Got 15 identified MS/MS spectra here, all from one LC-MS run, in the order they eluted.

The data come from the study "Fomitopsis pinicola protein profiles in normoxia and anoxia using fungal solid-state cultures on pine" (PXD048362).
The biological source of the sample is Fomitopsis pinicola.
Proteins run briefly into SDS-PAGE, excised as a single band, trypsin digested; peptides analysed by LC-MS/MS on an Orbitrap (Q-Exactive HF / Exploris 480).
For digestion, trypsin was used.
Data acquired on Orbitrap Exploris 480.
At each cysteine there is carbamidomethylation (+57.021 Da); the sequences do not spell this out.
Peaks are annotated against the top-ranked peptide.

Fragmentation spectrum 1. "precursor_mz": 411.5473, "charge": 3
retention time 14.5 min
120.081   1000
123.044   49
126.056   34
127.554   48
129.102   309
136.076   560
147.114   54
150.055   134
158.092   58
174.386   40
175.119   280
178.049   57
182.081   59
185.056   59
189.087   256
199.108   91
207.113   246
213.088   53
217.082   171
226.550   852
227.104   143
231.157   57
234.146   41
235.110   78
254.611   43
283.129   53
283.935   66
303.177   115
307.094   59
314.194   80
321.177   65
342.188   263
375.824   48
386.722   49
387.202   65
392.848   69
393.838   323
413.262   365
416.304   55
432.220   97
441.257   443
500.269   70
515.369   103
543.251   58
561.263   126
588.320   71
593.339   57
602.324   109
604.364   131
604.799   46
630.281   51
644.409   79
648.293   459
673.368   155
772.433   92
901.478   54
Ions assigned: [(175.119, "y1 +R"), (387.202, "y3 +PD"), (602.324, "y5 +SK"), (673.368, "y6 +A"), (772.433, "y7 +V"), (386.722, "y7 2+"), (901.478, "y8 +E"), (235.110, "b2 +YA"), (158.092, "y1-NH3"), (207.113, "a2"), (136.076, "Y immonium")]
Putative peptide: YAPEVASKPDR, probability 99%
Probably co-isolated: RGQVFSEEQR (3+, m/z 412.54): y2 303.177, b3 342.188, y3 432.220, b4 441.257, y4 561.263

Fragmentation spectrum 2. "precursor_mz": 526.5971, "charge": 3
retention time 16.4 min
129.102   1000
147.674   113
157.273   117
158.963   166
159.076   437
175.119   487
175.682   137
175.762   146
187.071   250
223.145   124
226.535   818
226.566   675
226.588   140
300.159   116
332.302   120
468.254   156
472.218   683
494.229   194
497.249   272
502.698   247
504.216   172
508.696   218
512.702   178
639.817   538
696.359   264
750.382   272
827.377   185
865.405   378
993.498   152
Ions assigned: [(175.119, "y1 +R"), (750.382, "y7"), (865.405, "y8 +D"), (993.498, "y9 +K"), (497.249, "y9 2+"), (639.817, "y12 2+ +GEV"), (696.359, "y13 2+ +I"), (187.071, "b2 +DA"), (300.159, "b3 +I"), (159.076, "a2")]
Putative peptide: DAIGEVKDSSTDGKR, probability 90%

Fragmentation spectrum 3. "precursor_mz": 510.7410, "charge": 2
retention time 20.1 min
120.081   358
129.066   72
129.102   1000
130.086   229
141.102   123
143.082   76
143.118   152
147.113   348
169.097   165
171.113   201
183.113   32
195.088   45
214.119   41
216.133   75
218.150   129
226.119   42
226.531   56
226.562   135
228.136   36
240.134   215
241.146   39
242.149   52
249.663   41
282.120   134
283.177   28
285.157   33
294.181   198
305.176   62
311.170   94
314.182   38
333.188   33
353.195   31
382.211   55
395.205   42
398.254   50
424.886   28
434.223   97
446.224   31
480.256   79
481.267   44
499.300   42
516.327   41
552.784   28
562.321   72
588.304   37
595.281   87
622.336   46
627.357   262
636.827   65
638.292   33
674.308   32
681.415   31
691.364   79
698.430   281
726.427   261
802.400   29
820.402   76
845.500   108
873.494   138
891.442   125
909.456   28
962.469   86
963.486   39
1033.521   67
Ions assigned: [(333.188, "y3 +SAR"), (480.256, "y4 +F"), (595.281, "y5 +D"), (909.456, "y8 +ADK"), (820.402, "y7-H2O"), (891.442, "y8-H2O"), (446.224, "y8-H2O 2+"), (120.081, "F immonium")]
Putative peptide: (pyro)-QADKDFSAR, probability 90%

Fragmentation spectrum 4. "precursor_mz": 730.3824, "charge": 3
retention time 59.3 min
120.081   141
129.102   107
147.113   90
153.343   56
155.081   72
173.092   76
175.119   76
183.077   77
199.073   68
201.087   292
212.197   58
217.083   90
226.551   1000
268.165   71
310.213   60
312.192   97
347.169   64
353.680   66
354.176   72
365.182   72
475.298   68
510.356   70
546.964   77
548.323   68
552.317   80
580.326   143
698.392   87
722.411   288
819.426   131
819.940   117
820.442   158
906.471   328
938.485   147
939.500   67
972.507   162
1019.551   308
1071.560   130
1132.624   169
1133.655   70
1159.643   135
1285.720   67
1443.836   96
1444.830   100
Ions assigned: [(175.119, "y1 +R"), (475.298, "y4 +KTA"), (819.426, "y8"), (906.471, "y9 +S"), (1019.551, "y10 +L"), (1132.624, "y11 +L"), (1443.836, "y14 +PTL"), (722.411, "y14 2+"), (938.485, "y18 2+"), (201.087, "b2 +EA"), (972.507, "b19 2+"), (183.077, "b2-H2O"), (173.092, "a2"), (312.192, "int. PTL"), (1444.830, "y14 13C")]
Putative peptide: EAISESEPTLLLSASADKTAR, probability 99%

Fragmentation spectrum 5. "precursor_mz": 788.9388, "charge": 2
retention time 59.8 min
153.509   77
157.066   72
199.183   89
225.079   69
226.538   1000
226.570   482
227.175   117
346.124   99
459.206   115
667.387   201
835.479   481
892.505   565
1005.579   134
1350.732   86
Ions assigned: [(667.387, "y6"), (835.479, "y8 +PA"), (892.505, "y9 +G"), (1005.579, "y10 +L"), (227.175, "b2 +IL"), (199.183, "a2"), (346.124, "int. TDE"), (459.206, "int. LTDE")]
Putative peptide: ILTDELGPAPAQVPR, probability 90%

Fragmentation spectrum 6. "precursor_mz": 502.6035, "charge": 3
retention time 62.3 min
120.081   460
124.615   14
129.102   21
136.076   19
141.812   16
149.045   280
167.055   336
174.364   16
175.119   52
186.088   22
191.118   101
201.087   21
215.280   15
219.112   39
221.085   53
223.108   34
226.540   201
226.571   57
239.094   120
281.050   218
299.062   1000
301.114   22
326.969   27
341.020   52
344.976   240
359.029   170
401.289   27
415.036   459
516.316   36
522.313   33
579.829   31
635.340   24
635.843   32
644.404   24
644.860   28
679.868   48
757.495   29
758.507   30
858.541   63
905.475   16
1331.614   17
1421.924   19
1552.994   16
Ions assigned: [(175.119, "y1 +R"), (401.289, "y3 +LL"), (516.316, "y4 +D"), (644.404, "y5 +K"), (757.495, "y6 +L"), (858.541, "y7 +T"), (522.313, "y9 2+ +GQ"), (579.829, "y10 2+ +D"), (679.868, "y12 2+ +AE"), (219.112, "b2 +FA"), (635.340, "y11-H2O 2+"), (635.843, "y11-NH3 2+"), (191.118, "a2"), (301.114, "int. DGQ"), (120.081, "F immonium")]
Putative peptide: FAEDGQTLKDLLR, probability 99%

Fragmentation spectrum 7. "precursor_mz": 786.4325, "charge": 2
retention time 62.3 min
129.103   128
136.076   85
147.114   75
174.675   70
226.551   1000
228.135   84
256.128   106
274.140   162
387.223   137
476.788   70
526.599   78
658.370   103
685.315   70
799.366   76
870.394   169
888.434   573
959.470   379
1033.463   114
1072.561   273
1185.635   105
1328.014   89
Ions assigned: [(888.434, "y7"), (959.470, "y8 +A"), (1072.561, "y9 +L"), (1185.635, "y10 +L"), (274.140, "b3 +SSV"), (387.223, "b4 +I"), (256.128, "b3-H2O"), (228.135, "int. NI")]
Putative peptide: SSVILLAPTCNIQR, probability 90%

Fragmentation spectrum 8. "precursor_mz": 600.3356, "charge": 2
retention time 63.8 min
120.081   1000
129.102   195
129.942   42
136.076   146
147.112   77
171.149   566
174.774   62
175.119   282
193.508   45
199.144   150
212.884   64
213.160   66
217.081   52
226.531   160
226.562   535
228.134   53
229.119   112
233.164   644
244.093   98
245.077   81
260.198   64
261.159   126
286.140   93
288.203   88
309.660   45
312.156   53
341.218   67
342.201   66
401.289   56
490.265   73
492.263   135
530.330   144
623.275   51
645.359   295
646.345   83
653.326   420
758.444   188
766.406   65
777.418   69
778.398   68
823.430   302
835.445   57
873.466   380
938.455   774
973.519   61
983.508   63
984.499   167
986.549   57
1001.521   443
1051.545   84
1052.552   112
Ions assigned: [(175.119, "y1 +R"), (288.203, "y2 +L"), (401.289, "y3 +I"), (530.330, "y4 +E"), (645.359, "y5 +D"), (758.444, "y6 +I"), (873.466, "y7 +D"), (1001.521, "y8 +Q"), (199.144, "b2 +VV"), (983.508, "y8-H2O"), (984.499, "y8-NH3"), (492.263, "y8-H2O 2+"), (653.326, "b6-NH3"), (171.149, "a2")]
Putative peptide: VVQDIDEILR, probability 99%
Probably co-isolated: FLDGIYVSER (2+, m/z 599.81): b2 261.159, y4 490.265, y6 766.406, y7 823.430, y8 938.455, y9 1051.545

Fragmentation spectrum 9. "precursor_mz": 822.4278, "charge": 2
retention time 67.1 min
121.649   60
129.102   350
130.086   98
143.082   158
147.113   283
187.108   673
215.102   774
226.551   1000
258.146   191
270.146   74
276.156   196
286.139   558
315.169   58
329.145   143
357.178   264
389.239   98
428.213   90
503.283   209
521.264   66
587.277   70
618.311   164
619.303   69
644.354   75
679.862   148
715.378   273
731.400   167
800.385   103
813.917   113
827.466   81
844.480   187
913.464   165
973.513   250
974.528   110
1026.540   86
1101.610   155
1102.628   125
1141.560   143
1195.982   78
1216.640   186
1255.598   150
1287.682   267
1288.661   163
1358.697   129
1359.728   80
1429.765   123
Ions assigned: [(147.113, "y1 +K"), (276.156, "y2 +E"), (389.239, "y3 +L"), (503.283, "y4 +N"), (618.311, "y5 +D"), (731.400, "y6 +L"), (844.480, "y7 +L"), (973.513, "y8 +E"), (1101.610, "y9 +K"), (1216.640, "y10 +D"), (1287.682, "y11 +A"), (644.354, "y11 2+"), (1358.697, "y12 +A"), (679.862, "y12 2+"), (1429.765, "y13 +A"), (715.378, "y13 2+"), (215.102, "b2 +DV"), (286.139, "b3 +A"), (357.178, "b4 +A"), (428.213, "b5 +A"), (800.385, "b8 +DKE"), (913.464, "b9 +L"), (1026.540, "b10 +L"), (1141.560, "b11 +D"), (1255.598, "b12 +N"), (129.102, "y1-H2O"), (130.086, "y1-NH3"), (827.466, "y7-NH3"), (619.303, "b12-H2O 2+"), (187.108, "a2"), (258.146, "a3"), (813.917, "prec-NH3 2+"), (143.082, "int. AA"), (315.169, "int. ADK"), (329.145, "int. AAAD")]
Putative peptide: DVAAADKELLDNLEK, probability 99%

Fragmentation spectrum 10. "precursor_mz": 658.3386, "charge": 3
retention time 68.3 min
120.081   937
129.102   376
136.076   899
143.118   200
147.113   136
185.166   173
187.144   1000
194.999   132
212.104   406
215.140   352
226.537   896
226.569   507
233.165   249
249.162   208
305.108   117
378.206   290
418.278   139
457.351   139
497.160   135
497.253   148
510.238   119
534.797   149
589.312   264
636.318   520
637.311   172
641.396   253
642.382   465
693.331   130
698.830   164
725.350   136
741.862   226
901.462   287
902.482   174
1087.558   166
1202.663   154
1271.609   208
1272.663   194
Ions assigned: [(901.462, "y8"), (1087.558, "y9 +W"), (1271.609, "y11 +PS"), (636.318, "y11 2+"), (693.331, "y12 2+ +N"), (741.862, "y13 2+ +P"), (215.140, "b2 +TI"), (378.206, "b3 +Y"), (187.144, "a2"), (212.104, "int. PN"), (120.081, "F immonium"), (136.076, "Y immonium")]
Putative peptide: TIYIPNPSWGNHTAVFR, probability 90%

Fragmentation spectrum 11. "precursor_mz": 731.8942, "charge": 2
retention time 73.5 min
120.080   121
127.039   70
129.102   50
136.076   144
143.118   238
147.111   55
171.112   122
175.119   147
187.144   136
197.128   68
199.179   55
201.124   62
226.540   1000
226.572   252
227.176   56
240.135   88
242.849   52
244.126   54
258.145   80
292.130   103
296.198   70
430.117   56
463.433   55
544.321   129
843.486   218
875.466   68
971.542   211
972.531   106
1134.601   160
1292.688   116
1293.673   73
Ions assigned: [(175.119, "y1 +R"), (544.321, "y4 +QIQ"), (843.486, "y6 +LW"), (971.542, "y7 +Q"), (1134.601, "y8 +Y"), (171.112, "b2 +GI"), (258.145, "b3 +S"), (240.135, "b3-H2O"), (143.118, "a2"), (136.076, "Y immonium")]
Putative peptide: GISAYQLWQIQR, probability 99%

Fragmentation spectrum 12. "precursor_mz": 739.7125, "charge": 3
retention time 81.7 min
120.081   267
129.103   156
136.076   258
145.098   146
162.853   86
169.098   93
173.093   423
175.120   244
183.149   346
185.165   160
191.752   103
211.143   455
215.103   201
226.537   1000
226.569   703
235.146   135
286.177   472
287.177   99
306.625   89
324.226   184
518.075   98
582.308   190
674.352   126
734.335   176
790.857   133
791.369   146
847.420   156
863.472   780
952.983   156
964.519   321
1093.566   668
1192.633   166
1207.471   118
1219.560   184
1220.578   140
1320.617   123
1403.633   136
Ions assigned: [(175.120, "y1 +R"), (1219.560, "y10"), (1320.617, "y11 +T"), (734.335, "y12 2+ +M(ox)"), (790.857, "y13 2+ +L"), (847.420, "y14 2+ +I"), (215.103, "b2 +VD"), (286.177, "a3"), (324.226, "int. PLI"), (120.081, "F immonium")]
Putative peptide: VDVPLILM(ox)TSFNTHEDTLR, probability 90%

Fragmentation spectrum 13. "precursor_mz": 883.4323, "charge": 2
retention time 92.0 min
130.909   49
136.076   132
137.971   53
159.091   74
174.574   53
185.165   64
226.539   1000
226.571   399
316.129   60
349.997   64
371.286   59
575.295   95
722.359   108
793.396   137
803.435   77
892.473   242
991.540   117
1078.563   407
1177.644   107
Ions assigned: [(575.295, "y5"), (722.359, "y6 +F"), (793.396, "y7 +A"), (892.473, "y8 +V"), (991.540, "y9 +V"), (1078.563, "y10 +S"), (1177.644, "y11 +V"), (159.091, "W immonium")]
Putative peptide: TGDEWVSVVAFPAMTR, probability 90%

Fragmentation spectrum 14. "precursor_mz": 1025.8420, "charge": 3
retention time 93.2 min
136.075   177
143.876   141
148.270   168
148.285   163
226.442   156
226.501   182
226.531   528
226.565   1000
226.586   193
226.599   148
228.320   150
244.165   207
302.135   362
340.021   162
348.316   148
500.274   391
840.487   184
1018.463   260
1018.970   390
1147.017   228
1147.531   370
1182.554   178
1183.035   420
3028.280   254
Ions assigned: [(244.165, "y2 +PK"), (1018.463, "y17 2+"), (1147.017, "y20 2+ +GLS"), (1182.554, "y21 2+ +A"), (302.135, "b3 +SDV"), (500.274, "b5 +VV"), (840.487, "b9"), (1018.970, "y17 2+ 13C")]
Putative peptide: SDVVVLVAGLSPDWESEGFDRPTLDM(ox)PK, probability 90%

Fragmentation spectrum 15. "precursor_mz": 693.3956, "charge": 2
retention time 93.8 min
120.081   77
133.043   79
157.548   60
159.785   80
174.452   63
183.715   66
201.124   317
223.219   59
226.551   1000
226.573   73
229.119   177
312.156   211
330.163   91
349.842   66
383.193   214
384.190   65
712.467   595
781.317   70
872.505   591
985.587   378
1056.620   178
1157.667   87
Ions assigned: [(712.467, "y6"), (872.505, "y7 +C"), (985.587, "y8 +L"), (1056.620, "y9 +A"), (1157.667, "y10 +T"), (229.119, "b2 +DL"), (330.163, "b3 +T"), (312.156, "b3-H2O"), (383.193, "b4-H2O"), (201.124, "a2"), (133.043, "C(cam) immonium")]
Putative peptide: DLTALCPITILR, probability 90%